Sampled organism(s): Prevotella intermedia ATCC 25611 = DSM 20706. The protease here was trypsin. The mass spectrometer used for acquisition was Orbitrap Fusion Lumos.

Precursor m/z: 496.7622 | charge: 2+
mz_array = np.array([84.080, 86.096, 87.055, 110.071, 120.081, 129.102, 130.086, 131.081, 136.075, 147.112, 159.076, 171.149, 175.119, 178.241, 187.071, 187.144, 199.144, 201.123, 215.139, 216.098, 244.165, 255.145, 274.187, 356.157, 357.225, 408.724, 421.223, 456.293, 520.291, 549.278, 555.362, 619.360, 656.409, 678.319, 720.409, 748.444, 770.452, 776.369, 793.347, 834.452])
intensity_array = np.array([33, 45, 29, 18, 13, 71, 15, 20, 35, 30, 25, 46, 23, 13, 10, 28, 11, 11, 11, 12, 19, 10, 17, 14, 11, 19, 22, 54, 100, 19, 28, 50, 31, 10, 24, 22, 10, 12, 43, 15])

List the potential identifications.
  ASNTVVM[Oxidation]VR 0.99

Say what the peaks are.
87.06 (immonium N) | 131.08 (a2) | 159.08 (b2) | 175.12 (y1) | 274.19 (y2) | 356.16 (b4-H2O) | 357.23 (y3-CH4SO) | 408.72 (y7-H2O 2+) | 421.22 (y3) | 456.29 (y4-CH4SO) | 520.29 (y4) | 555.36 (y5-CH4SO) | 619.36 (y5) | 656.41 (y6-CH4SO) | 720.41 (y6) | 770.45 (y7-CH4SO) | 834.45 (y7)

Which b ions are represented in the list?
b2.